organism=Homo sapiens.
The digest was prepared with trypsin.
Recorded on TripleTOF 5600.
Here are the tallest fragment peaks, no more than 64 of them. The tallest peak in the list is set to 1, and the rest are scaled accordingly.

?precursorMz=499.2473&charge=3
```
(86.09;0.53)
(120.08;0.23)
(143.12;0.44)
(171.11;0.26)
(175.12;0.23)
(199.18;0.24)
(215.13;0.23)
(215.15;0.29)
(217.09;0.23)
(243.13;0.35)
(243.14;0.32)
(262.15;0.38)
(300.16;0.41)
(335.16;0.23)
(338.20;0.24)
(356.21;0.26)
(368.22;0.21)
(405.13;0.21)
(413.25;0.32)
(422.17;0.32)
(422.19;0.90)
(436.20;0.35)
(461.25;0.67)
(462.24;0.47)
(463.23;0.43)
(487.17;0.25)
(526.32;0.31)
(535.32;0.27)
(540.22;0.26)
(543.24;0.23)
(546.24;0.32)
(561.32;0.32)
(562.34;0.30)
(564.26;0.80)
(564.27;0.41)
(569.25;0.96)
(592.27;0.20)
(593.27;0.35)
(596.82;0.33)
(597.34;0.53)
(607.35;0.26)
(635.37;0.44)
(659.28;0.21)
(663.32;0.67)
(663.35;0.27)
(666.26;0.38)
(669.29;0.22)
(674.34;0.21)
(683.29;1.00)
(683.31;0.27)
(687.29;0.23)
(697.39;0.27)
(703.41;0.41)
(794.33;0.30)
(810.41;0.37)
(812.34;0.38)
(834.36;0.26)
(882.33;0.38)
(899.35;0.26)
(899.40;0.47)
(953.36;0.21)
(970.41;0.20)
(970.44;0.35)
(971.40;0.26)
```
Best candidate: GLELIASENFC(cam)SR, 99%
Mods: carbamidomethylation on C11
Molecular formula: C63H102N18O22S
Bonds covered: 11 of 12
From protein: Serine hydroxymethyltransferase, mitochondrial (SHMT2, P34897)
Location: 70-82
Species: Homo sapiens
Peak identities:
```
(86.09;0.53) [imm(L/I)]
(120.08;0.23) [imm(F)]
(143.12;0.44) [a2]
(171.11;0.26) [?]
(175.12;0.23) [y1]
(199.18;0.24) [?]
(215.13;0.23) [?]
(215.15;0.29) [?]
(217.09;0.23) [?]
(243.13;0.35) [?]
(243.14;0.32) [?]
(262.15;0.38) [y2]
(300.16;0.41) [b3]
(335.16;0.23) [?]
(338.20;0.24) [?]
(356.21;0.26) [?]
(368.22;0.21) [?]
(405.13;0.21) [?]
(413.25;0.32) [b4]
(422.17;0.32) [?]
(422.19;0.90) [y3]
(436.20;0.35) [?]
(461.25;0.67) [?]
(462.24;0.47) [?]
(463.23;0.43) [?]
(487.17;0.25) [?]
(526.32;0.31) [b5]
(535.32;0.27) [?]
(540.22;0.26) [?]
(543.24;0.23) [?]
(546.24;0.32) [?]
(561.32;0.32) [?]
(562.34;0.30) [?]
(564.26;0.80) [?]
(564.27;0.41) [?]
(569.25;0.96) [y4]
(592.27;0.20) [?]
(593.27;0.35) [?]
(596.82;0.33) [?]
(597.34;0.53) [?]
(607.35;0.26) [?]
(635.37;0.44) [?]
(659.28;0.21) [?]
(663.32;0.67) [y11++]
(663.35;0.27) [?]
(666.26;0.38) [y5-NH3]
(669.29;0.22) [?]
(674.34;0.21) [?]
(683.29;1.00) [y5]
(683.31;0.27) [?]
(687.29;0.23) [?]
(697.39;0.27) [?]
(703.41;0.41) [?]
(794.33;0.30) [y6-H2O]
(810.41;0.37) [?]
(812.34;0.38) [y6]
(834.36;0.26) [?]
(882.33;0.38) [y7-NH3]
(899.35;0.26) [y7]
(899.40;0.47) [?]
(953.36;0.21) [?]
(970.41;0.20) [y8]
(970.44;0.35) [?]
(971.40;0.26) [?]
```